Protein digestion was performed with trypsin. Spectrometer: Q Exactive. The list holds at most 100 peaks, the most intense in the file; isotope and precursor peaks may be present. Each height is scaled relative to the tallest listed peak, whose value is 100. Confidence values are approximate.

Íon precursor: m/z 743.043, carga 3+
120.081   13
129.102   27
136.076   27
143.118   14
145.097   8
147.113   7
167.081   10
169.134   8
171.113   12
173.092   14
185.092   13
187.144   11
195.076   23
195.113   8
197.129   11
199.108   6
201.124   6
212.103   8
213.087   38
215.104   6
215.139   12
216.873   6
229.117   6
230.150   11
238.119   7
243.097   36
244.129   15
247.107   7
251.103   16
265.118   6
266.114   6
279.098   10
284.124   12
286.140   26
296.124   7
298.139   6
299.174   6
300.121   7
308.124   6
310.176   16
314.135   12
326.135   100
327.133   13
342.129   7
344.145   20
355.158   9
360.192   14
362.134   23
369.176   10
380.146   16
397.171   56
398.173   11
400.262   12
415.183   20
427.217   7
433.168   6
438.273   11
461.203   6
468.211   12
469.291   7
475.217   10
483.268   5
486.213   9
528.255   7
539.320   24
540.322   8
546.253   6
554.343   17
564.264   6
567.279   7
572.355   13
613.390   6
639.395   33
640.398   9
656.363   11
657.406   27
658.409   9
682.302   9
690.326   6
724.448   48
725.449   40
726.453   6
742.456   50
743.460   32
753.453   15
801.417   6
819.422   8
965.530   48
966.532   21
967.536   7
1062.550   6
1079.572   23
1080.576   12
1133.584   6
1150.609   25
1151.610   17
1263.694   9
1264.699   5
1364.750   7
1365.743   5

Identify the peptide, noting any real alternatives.
[Acetyl]-AETAAVDYTLANPDTITKYK [0.99]

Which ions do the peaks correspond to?
129.102	y1-H2O
136.076	imm. Y
147.113	y1
215.104	a2
243.097	b2
244.129	int TAA
286.140	int AVD
296.124	int PDT-H2O
299.174	int LAN
310.176	y2
314.135	int PDT
326.135	b3-H2O
344.145	b3
362.134	int DYT-H2O
380.146	int DYT
397.171	b4-H2O
398.173	b4-H2O iso1
415.183	b4
427.217	int PDTI
438.273	y3
468.211	b5-H2O
483.268	y8 2+
539.320	y4
540.322	y4 iso1
567.279	b6-H2O
656.363	int PDTITK
682.302	b7-H2O
753.453	y6
965.530	y8
966.532	y8 iso1
967.536	y8 iso2
1062.550	y9-NH3
1079.572	y9
1080.576	y9 iso1
1133.584	y10-NH3
1150.609	y10
1151.610	y10 iso1
1263.694	y11
1264.699	y11 iso1
1364.750	y12
1365.743	y12 iso1

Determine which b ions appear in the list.
b2, b3 and b4.

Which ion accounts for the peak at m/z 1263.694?
m/z 1263.694 represents y11, namely the last 11 residues (LANPDTITKYK), charge 1+.